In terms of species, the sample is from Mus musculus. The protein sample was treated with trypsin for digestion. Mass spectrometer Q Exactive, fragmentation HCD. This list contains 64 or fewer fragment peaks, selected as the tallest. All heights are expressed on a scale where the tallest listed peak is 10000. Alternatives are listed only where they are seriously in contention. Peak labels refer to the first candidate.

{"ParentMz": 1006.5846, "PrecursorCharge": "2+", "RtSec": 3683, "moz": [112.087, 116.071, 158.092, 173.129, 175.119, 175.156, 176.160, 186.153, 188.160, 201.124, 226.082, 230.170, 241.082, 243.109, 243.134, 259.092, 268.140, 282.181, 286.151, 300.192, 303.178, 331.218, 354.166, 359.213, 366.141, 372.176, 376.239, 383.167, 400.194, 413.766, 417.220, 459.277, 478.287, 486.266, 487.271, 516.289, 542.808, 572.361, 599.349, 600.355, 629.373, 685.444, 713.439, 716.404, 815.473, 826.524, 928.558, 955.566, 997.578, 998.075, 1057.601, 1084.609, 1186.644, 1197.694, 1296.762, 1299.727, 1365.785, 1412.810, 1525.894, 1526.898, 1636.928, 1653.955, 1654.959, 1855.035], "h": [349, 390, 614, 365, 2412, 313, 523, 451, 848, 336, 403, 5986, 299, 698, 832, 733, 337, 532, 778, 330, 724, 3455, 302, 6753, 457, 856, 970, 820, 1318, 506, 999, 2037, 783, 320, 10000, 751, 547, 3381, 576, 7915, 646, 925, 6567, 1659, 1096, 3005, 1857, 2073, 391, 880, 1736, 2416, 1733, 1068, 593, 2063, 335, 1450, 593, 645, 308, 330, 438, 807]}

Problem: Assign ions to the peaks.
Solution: R-NH3 immonium 112.087; y1-NH3 158.092; SL-CO internal 173.129; y1 175.119; SL internal 201.124; intact tag 230.170; EE-H2O internal 241.082; NQ internal 243.109; LE internal 243.134; EE internal 259.092; LVS-H2O internal 282.181; y2-NH3 286.151; LVS internal 300.192; y2 303.178; a1 331.218; LEE-H2O internal 354.166; b1 359.213; LEE internal 372.176; y3-NH3 400.194; y3 417.220; a2 459.277; b2 487.271; y4 516.289; a3 572.361; b3 600.355; y5 629.373; a4 685.444; b4 713.439; y6 716.404; y7 815.473; b5 826.524; y8 928.558; b6 955.566; parent-H2O 2+ 997.578; parent-NH3 2+ 998.075; y9 1057.601; b7 1084.609; y10 1186.644; b8 1197.694; b9 1296.762; y11 1299.727; b10-H2O 1365.785; y12 1412.810; y13 1525.894; y13 isotope 1526.898; y14-NH3 1636.928; y14 1653.955; y14 isotope 1654.959

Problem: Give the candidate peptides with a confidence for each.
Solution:
* (+229.16)-EQLLLEELVSLVNQR (prob. 99%)

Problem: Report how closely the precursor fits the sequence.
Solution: m/z calculated: 1006.5831. Resulting error: +1.5 ppm.